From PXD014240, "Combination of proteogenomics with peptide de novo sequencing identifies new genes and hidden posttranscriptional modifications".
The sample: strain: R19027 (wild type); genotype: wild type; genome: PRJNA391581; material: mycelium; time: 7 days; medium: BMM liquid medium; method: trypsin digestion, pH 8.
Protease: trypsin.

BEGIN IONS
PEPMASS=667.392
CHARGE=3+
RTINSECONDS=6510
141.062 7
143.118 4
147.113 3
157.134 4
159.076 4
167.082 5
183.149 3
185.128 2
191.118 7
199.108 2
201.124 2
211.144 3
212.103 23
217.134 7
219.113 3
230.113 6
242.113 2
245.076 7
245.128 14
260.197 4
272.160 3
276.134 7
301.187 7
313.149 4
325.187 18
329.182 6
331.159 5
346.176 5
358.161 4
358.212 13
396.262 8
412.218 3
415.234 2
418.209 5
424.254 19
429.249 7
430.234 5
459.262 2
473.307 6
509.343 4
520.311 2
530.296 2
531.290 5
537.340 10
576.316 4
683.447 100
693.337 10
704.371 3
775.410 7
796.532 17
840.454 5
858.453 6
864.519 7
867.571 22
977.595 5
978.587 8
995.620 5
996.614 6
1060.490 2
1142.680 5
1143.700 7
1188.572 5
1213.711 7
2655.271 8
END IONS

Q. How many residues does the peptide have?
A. Number of residues: 19.

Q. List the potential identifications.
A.
1) GTAVTPFLAFQAIPLNVLK - near certain

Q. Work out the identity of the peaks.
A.
m/z 147.113: y1
m/z 157.134: internal-LA-CO
m/z 159.076: b2
m/z 183.149: internal-IP-CO
m/z 185.128: internal-LA
m/z 191.118: internal-AF-CO
m/z 199.108: internal-TP
m/z 201.124: internal-VT
m/z 211.144: internal-IP
m/z 212.103: b3-H2O
m/z 217.134: internal-PF-CO
m/z 219.113: internal-AF
m/z 230.113: b3
m/z 245.128: internal-PF
m/z 260.197: y2
m/z 272.160: internal-TAV
m/z 276.134: internal-FQ
m/z 301.187: a4
m/z 325.187: internal-PLN
m/z 329.182: b4
m/z 346.176: internal-TPF
m/z 358.212: internal-PFL
m/z 412.218: b5-H2O
m/z 418.209: internal-AFQA
m/z 424.254: internal-PLNV
m/z 429.249: internal-PFLA
m/z 430.234: b5
m/z 459.262: internal-TPFL
m/z 473.307: y4
m/z 537.340: internal-PLNVL
m/z 576.316: internal-PFLAF
m/z 683.447: y6
m/z 704.371: internal-PFLAFQ
m/z 796.532: y7
m/z 840.454: b9-H2O
m/z 867.571: y8
m/z 978.587: y9-NH3
m/z 995.620: y9
m/z 1142.680: y10
m/z 1213.711: y11

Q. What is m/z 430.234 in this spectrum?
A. The peak at m/z 430.234 comes from b5, that is, the first 5 residues (GTAVT), charge 1+.

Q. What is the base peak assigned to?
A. The annotation at m/z 683.447 is y6, which stands for the last 6 residues (PLNVLK), charge 1+.

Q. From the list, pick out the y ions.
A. y1, y2, y4, y6, y7, y8, y9, y10 and y11.

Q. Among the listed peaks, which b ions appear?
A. b2, b3, b4 and b5.